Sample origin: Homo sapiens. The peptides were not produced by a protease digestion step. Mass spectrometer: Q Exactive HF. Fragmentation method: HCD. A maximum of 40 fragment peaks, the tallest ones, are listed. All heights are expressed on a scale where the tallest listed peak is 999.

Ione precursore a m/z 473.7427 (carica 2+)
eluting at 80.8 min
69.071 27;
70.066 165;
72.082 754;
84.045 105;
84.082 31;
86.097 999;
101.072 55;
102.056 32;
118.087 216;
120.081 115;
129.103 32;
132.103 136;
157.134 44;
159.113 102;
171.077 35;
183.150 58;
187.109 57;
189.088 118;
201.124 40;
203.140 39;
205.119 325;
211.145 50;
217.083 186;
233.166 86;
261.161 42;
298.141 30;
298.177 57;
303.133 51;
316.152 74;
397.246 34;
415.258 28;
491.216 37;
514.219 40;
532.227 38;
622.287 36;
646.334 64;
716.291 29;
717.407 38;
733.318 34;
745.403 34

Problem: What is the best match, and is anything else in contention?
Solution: SEVTDPLSV
Confidence: almost certain

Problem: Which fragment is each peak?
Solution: immonium L/I = 86.097, immonium V = 72.082, y2 = 205.119, y1 = 118.087, b2 = 217.083, immonium P = 70.066, a2 = 189.088, immonium E-H2O = 84.045, b3 = 316.152, int. PL-CO = 183.150, int. PLS = 298.177, y2-H2O = 187.109, int. PL = 211.145, b5-H2O = 514.219, int. VT = 201.124, b5 = 532.227, y4-H2O = 397.246, immonium E = 102.056, b3-H2O = 298.141, y4 = 415.258